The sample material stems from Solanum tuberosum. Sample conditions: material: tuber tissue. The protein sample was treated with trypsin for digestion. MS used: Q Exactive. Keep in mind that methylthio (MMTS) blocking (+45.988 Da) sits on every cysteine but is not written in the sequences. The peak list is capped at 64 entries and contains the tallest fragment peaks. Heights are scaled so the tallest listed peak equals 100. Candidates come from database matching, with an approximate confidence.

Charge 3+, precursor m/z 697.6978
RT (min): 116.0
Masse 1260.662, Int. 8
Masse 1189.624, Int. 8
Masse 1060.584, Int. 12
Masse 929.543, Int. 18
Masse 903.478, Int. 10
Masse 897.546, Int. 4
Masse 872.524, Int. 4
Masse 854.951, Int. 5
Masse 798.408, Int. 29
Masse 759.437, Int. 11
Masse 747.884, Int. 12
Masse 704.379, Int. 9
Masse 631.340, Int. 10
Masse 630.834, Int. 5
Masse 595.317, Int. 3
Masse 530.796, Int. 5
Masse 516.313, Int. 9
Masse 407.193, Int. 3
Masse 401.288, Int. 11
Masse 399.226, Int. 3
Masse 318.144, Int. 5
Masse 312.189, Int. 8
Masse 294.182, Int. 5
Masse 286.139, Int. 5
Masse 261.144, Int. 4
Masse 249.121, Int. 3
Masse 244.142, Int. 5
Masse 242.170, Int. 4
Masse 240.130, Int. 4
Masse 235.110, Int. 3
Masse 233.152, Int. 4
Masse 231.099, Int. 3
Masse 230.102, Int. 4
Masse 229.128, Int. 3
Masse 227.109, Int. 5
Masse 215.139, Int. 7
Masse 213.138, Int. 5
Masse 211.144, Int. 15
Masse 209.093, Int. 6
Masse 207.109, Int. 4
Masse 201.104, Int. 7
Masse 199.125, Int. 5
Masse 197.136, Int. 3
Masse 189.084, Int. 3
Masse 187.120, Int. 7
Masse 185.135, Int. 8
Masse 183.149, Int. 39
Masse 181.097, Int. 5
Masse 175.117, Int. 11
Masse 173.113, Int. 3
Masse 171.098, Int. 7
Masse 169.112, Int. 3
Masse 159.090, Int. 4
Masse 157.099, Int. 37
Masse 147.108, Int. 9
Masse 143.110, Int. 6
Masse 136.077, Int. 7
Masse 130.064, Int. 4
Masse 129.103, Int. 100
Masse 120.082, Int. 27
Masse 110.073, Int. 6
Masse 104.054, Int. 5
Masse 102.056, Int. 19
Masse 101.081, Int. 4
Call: GVEPITSFAEMGIKDDLLR
Confidence: almost certain
Monoisotopic mass: 2090.0718 Da
Matched intensity: 71%
Bond coverage: 15 of 18
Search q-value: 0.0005
Measured neutral mass: 2090.072 Da
Residues the ladder does not order: G1-V2, S7-F8
Annotated peaks:
Masse 1260.662, Int. 8 "y11"
Masse 1189.624, Int. 8 "y10"
Masse 1060.584, Int. 12 "y9"
Masse 929.543, Int. 18 "y8"
Masse 903.478, Int. 10 "y16++"
Masse 897.546, Int. 4 "?"
Masse 872.524, Int. 4 "y7"
Masse 854.951, Int. 5 "y15++"
Masse 798.408, Int. 29 "y14++"
Masse 759.437, Int. 11 "y6"
Masse 747.884, Int. 12 "y13++"
Masse 704.379, Int. 9 "?"
Masse 631.340, Int. 10 "y5"
Masse 630.834, Int. 5 "y11++"
Masse 595.317, Int. 3 "y10++"
Masse 530.796, Int. 5 "y9++"
Masse 516.313, Int. 9 "y4"
Masse 407.193, Int. 3 "int(TSFA)"
Masse 401.288, Int. 11 "y3"
Masse 399.226, Int. 3 "int(PITS)"
Masse 318.144, Int. 5 "?"
Masse 312.189, Int. 8 "?"
Masse 294.182, Int. 5 "?"
Masse 286.139, Int. 5 "b3"
Masse 261.144, Int. 4 "?"
Masse 249.121, Int. 3 "?"
Masse 244.142, Int. 5 "?"
Masse 242.170, Int. 4 "?"
Masse 240.130, Int. 4 "?"
Masse 235.110, Int. 3 "int(SF)"
Masse 233.152, Int. 4 "?"
Masse 231.099, Int. 3 "?"
Masse 230.102, Int. 4 "?"
Masse 229.128, Int. 3 "?"
Masse 227.109, Int. 5 "?"
Masse 215.139, Int. 7 "int(IT)"
Masse 213.138, Int. 5 "?"
Masse 211.144, Int. 15 "int(PI)"
Masse 209.093, Int. 6 "?"
Masse 207.109, Int. 4 "?"
Masse 201.104, Int. 7 "?"
Masse 199.125, Int. 5 "?"
Masse 197.136, Int. 3 "?"
Masse 189.084, Int. 3 "?"
Masse 187.120, Int. 7 "?"
Masse 185.135, Int. 8 "?"
Masse 183.149, Int. 39 "int(PI-CO)"
Masse 181.097, Int. 5 "?"
Masse 175.117, Int. 11 "y1"
Masse 173.113, Int. 3 "?"
Masse 171.098, Int. 7 "?"
Masse 169.112, Int. 3 "?"
Masse 159.090, Int. 4 "?"
Masse 157.099, Int. 37 "b2"
Masse 147.108, Int. 9 "?"
Masse 143.110, Int. 6 "?"
Masse 136.077, Int. 7 "?"
Masse 130.064, Int. 4 "?"
Masse 129.103, Int. 100 "a2"
Masse 120.082, Int. 27 "imm F"
Masse 110.073, Int. 6 "?"
Masse 104.054, Int. 5 "imm M"
Masse 102.056, Int. 19 "imm E"
Masse 101.081, Int. 4 "?"